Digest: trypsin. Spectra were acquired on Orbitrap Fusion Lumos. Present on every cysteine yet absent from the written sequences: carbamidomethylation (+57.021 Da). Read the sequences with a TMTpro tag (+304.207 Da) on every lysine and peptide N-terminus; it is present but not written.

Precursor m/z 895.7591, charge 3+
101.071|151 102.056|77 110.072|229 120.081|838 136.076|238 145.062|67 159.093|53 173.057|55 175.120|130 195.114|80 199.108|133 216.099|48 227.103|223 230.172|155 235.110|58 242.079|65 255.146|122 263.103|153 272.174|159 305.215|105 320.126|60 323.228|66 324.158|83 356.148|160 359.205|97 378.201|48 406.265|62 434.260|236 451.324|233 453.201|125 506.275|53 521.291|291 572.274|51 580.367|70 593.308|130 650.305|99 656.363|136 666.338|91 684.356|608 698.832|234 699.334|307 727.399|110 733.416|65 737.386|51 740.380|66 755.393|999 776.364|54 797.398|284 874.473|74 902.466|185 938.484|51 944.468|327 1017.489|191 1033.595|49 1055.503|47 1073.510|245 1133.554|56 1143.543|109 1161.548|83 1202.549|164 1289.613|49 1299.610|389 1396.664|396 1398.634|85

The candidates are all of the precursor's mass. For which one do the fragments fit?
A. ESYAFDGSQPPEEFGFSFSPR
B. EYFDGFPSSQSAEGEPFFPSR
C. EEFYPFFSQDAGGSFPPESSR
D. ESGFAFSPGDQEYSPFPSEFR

Answer A: ESYAFDGSQPPEEFGFSFSPR. Matches (b and y ions) = 22 for A, 4 for B, 2 for C and 4 for D.

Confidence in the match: 0.99
Ion assignments:
| m/z | ion |
|---|---|
| 101.07 | imm(Q) |
| 102.06 | imm(E) |
| 120.08 | imm(F) |
| 136.08 | imm(Y) |
| 145.06 | internal GS |
| 173.06 | internal DG |
| 175.12 | y1 |
| 195.11 | internal PP |
| 199.11 | internal PE-28 |
| 216.10 | internal SQ |
| 227.10 | internal PE |
| 235.11 | internal YA |
| 255.15 | y2-17 |
| 263.10 | internal FD |
| 272.17 | y2 |
| 305.22 | tag ion |
| 320.13 | internal FDG |
| 324.16 | internal PPE |
| 356.15 | internal PEE |
| 359.21 | y3 |
| 406.27 | a1 |
| 434.26 | b1 |
| 453.20 | internal PPEE |
| 506.28 | y4 |
| 521.29 | b2 |
| 593.31 | y5 |
| 650.31 | y11^2+ |
| 656.36 | a3 |
| 666.34 | b3-18 |
| 684.36 | b3 |
| 698.83 | y12^2+ |
| 699.33 | y12^2+ 13C |
| 727.40 | a4 |
| 737.39 | b4-18 |
| 740.38 | y6 |
| 755.39 | b4 |
| 797.40 | y7 |
| 874.47 | a5 |
| 902.47 | b5 |
| 944.47 | y8 |
| 1017.49 | b6 |
| 1055.50 | y9-18 |
| 1073.51 | y9 |
| 1133.55 | a8 |
| 1143.54 | b8-18 |
| 1161.55 | b8 |
| 1202.55 | y10 |
| 1289.61 | b9 |
| 1299.61 | y11 |
| 1396.66 | y12 |